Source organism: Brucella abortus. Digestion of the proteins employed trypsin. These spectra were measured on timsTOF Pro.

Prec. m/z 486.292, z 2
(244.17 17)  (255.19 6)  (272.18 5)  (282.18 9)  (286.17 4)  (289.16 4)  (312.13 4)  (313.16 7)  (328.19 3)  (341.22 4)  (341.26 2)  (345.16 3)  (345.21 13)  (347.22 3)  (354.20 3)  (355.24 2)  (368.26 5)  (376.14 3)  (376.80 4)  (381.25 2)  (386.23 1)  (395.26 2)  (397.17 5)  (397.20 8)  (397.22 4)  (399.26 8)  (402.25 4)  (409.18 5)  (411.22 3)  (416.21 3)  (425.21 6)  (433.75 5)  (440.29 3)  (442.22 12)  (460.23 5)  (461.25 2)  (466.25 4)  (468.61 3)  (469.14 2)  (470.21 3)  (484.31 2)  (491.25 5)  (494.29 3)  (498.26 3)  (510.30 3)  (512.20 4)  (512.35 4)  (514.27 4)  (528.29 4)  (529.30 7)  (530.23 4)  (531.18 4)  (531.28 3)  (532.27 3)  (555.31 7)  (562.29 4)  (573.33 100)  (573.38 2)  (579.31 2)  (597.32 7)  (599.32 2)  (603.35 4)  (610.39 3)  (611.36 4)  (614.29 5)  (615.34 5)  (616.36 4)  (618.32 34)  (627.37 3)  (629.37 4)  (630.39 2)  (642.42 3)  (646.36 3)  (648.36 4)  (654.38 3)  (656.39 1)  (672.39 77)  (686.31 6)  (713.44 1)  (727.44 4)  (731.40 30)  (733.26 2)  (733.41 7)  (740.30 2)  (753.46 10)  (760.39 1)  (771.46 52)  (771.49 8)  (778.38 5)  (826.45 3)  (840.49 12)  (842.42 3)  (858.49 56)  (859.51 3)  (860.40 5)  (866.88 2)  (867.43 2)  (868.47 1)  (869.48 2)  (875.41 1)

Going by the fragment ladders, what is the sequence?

The precursor at m/z 486.292 with charge 2+ has a neutral mass of 970.569 Da.

y ladder as read from the C-terminus, with water plus a proton (19.018) as the base:
y2 244.17: +225.15 = a gap (could be K + P, in either order)
y3 345.21: +101.04 = T
y4 460.23: +115.02 = D
y5 573.33: +113.10 = L/I
y6 672.39: +99.06 = V
y7 771.46: +99.07 = V
y8 858.49: +87.03 = S
Last y ion to MH+: 113.09 = L/I

The b-ion series, read from the N-terminus, with a start of 1.007 (one proton):
b(n) 399.26: +398.25 = a gap that this step does not resolve
b(n) 512.35: +113.09 = L/I
b(n) 627.37: +115.02 = D
Final b -> MH+ less water: 326.20 = a gap that this step does not resolve

Sequence with mass gaps: LSVVLDT[225.15 Da]. L stands for leucine or isoleucine, which have the same mass.

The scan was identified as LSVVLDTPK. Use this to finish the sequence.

225.15 = PK (calculated 225.148)
Whole peptide: calculated 970.570 Da, measured 970.569.

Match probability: 99%
Assignments: y2 at 244.17, b3-18 at 282.18, internal SVV at 286.17, y3-17 at 328.19, y3 at 345.21, b4-18 at 381.25, y7(2+) at 386.23, b4 at 399.26, y4-18 at 442.22, y4 at 460.23, b5 at 512.35, y5-18 at 555.31, y5 at 573.33, b6 at 627.37, y6-18 at 654.38, y6 at 672.39, y7-18 at 753.46, y7 at 771.46, y8-18 at 840.49, y8 at 858.49